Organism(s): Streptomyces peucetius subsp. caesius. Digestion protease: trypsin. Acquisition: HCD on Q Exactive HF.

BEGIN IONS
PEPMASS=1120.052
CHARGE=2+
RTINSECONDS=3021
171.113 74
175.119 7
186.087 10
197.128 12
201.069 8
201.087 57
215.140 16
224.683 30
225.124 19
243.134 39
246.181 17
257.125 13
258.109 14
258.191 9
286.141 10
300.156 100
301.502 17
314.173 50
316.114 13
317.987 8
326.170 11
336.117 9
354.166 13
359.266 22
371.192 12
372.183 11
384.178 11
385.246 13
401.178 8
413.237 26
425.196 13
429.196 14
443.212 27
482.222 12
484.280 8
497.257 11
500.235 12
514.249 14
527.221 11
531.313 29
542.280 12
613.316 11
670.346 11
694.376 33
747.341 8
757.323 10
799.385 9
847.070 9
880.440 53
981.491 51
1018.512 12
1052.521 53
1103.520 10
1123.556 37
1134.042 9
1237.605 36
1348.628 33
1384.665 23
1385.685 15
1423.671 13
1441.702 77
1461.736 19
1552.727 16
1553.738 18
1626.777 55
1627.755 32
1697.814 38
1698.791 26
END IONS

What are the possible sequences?
  VAELEAGQGFNAATGEYGDLVK - 99%

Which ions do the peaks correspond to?
171.11 (b2), 186.09 (internal-GQ), 201.09 (internal-AE), 215.14 (internal-EL-28), 225.12 (internal-EL-18), 243.13 (internal-EL), 246.18 (y2), 257.13 (internal-AGQ), 258.11 (internal-EAG), 286.14 (internal-GDL), 300.16 (b3), 314.17 (internal-AEL), 336.12 (internal-YGD), 359.27 (y3), 371.19 (internal-LEAG), 385.25 (a4), 413.24 (b4), 443.21 (internal-AELE), 531.31 (y5), 542.28 (b5), 613.32 (b6), 670.35 (b7), 694.38 (y6), 880.44 (y8), 981.49 (y9), 1052.52 (y10), 1123.56 (y11), 1237.61 (y12), 1384.67 (y13), 1423.67 (y14-18), 1441.70 (y14), 1552.73 (y15-17), 1553.74 (y15-17 M+1), 1626.78 (y16), 1697.81 (y17)

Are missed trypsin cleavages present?
Count: 0.

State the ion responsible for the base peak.
m/z 300.156 is assigned as b3, that is, the first 3 residues (VAE), charge 1+.

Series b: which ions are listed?
b2, b3, b4, b5, b6 and b7.